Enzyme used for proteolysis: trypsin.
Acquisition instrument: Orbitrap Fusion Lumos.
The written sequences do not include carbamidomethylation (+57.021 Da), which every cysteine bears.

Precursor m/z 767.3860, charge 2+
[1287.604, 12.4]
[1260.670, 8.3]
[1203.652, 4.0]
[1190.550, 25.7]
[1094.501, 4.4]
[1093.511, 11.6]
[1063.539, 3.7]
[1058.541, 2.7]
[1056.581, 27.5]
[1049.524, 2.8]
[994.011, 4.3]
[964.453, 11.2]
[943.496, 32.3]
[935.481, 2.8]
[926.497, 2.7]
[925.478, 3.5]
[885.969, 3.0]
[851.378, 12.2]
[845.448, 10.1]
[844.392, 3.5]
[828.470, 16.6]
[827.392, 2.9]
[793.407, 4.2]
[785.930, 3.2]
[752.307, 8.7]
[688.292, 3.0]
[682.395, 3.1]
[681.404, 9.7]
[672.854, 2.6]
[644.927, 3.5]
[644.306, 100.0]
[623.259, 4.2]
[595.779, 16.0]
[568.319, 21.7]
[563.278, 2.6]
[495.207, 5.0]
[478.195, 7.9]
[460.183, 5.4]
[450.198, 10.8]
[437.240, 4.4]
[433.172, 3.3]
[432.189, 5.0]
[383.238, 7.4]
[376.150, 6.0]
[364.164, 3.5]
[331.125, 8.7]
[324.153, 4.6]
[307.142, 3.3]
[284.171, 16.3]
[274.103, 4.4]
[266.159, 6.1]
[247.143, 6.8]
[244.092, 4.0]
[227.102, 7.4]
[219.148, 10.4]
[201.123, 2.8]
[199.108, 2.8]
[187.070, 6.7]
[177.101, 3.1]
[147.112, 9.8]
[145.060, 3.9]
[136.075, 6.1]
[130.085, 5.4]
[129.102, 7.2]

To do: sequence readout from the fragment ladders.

Converting the precursor at m/z 767.3860 (2+) to neutral mass gives 1532.757 Da.

With water plus a proton (19.018) as the starting point, the y ladder from the C-terminus reads:
y1 147.112: +128.094 = K
y2 284.171: +137.059 = H
y3 383.238: +99.067 = V
y5 568.319: +185.081 = a gap (could be A + N, or G + Q, in either order)
y6 681.404: +113.085 = L/I
y7 828.470: +147.066 = F
y8 943.496: +115.026 = D
y9 1056.581: +113.085 = L/I
y10 1203.652: +147.071 = F
y11 1260.670: +57.018 = G
The gap from the last y ion to the whole peptide (MH+) is 273.09, which corresponds to a gap (could be C(+57.02) + L/I, or S + W, in either order)

b series | from N-terminus | start H+ (1.007):
b2 145.060: +144.053 = a gap (could be G + S, in either order)
b3 274.103: +129.043 = E
b4 331.125: +57.022 = G
b5 478.195: +147.070 = F

Sequence with mass gaps: [gap 144.053]EGFLDFL[gap 185.081]VHK. Any L could be I.

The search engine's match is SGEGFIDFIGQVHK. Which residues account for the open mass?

Gap 144.053 -> SG (144.053)
Gap 185.081 -> GQ (185.080)
The whole peptide comes to 1532.762 Da, against 1532.757 measured.

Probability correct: 0.99
Explained peaks:
mz,ion
147.112,y1
284.171,y2
383.238,y3
568.319,y5
681.404,y6
828.470,y7
943.496,y8
1056.581,y9
1203.652,y10
1260.670,y11
145.060,b2
274.103,b3
331.125,b4
478.195,b5
129.102,y1-H2O
130.085,y1-NH3
266.159,y2-H2O
925.478,y8-H2O
460.183,b5-H2O
688.292,b7-H2O
450.198,a5
244.092,int. GEG
Apparently also in the isolation window: VFPPEIVEQMGCK [z=2] - b2 247.143, y2 307.142, y3 364.164, y4 495.207, y5 623.259, y6 752.307, y7 851.378, y8 964.453, y10 1190.550, y11 1287.604